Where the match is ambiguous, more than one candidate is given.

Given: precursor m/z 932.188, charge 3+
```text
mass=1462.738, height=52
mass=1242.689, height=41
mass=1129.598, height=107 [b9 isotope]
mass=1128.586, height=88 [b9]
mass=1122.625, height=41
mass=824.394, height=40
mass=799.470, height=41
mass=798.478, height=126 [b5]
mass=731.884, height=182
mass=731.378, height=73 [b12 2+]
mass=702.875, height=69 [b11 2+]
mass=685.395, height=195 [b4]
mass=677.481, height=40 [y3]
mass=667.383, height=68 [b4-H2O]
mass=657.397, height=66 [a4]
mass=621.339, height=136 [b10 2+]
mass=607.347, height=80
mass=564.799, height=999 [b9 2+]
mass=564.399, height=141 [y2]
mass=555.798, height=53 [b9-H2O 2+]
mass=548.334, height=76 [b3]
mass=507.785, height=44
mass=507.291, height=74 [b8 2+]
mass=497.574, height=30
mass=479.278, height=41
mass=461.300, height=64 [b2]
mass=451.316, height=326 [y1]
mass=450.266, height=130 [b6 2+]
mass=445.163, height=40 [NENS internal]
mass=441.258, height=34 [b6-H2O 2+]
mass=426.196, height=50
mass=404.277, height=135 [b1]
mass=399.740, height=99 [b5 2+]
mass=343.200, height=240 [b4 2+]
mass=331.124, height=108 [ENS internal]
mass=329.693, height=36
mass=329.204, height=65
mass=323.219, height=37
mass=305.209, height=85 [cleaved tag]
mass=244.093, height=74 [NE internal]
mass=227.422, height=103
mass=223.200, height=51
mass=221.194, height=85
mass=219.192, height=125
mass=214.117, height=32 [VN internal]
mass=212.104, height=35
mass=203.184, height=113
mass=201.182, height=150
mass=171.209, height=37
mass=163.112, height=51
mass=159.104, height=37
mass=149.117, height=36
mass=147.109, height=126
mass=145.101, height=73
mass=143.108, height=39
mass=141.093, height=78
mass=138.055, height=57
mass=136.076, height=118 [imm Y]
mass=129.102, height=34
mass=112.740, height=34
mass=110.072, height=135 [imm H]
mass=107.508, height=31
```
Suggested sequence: (+304.21)-VGSHITGGDIYGIVNENSLIK(+304.21)
Confidence: 0.99
Theoretical neutral mass: 2793.5486 Da
Backbone bonds with an ion: 14 of 20
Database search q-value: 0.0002
Observed mass: 2793.542 Da
Residues the ladder does not order: I13-S18

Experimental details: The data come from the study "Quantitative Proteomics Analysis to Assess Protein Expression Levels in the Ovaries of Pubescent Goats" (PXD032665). Origin (species): Capra hircus. Recorded for this sample: strain: Anhui white goat; material: ovary; itraq mix: prepubertal and pubertal ovaries. Cleavage enzyme: trypsin. Instrument for these spectra: Q Exactive HF.